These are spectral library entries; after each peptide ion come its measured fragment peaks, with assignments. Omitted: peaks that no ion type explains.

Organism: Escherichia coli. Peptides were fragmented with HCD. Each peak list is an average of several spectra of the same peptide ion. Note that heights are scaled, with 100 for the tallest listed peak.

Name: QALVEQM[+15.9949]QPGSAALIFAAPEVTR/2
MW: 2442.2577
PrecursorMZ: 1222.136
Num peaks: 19
120.081 19 F immonium
155.081 8 PG internal
175.119 12 y1+
200.103 9 b2+
224.103 22 PGS-H2O internal
227.103 8 PE internal
242.114 13 PGS internal
313.150 12 PGSA internal
313.186 15 b3+
384.187 23 PGSAA internal
497.273 11 PGSAAL internal
541.298 10 b5+
601.331 62 y5+
669.356 10 b6+
672.368 47 y6+
743.404 59 y7+
890.473 100 y8+
1003.556 42 y9+
1116.644 14 y10+
Certainty: 98%

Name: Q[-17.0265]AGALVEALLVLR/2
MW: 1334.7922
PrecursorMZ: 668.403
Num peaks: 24
102.054 8 E immonium
175.119 64 y1+
183.076 11 b2+
201.122 12 VE-CO internal
212.103 11 a3+
229.118 12 VE internal
240.098 11 b3+
271.175 11 y2-NH3+
283.140 75 a4+
288.202 15 y2+
298.212 9 ALL internal
300.154 13 VEA internal
311.135 100 b4+
314.172 17 EAL internal
387.270 11 y3+
396.225 17 a5+
424.221 37 b5+
427.257 11 EALL internal
500.355 17 y4+
613.434 14 y5+
684.478 37 y6+
813.518 78 y7+
912.582 53 y8+
1025.680 17 y9+
Certainty: 99%

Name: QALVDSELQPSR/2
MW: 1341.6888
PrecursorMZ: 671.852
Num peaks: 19
101.071 34 a1+
157.134 32 AL-CO internal
172.108 33 a2+
175.119 43 y1+
182.092 34 b2-H2O+
185.128 18 AL internal
200.103 56 b2+
242.150 17 LQ internal
295.176 20 b3-H2O+
296.159 22 b3-NH3+
313.187 52 b3+
359.203 60 y3+
487.263 17 y4+
600.346 22 y5+
662.846 35 precursor-H2O++
816.421 49 y7+
931.450 100 y8+
1030.516 48 y9+
1143.601 35 y10+
Certainty: 99%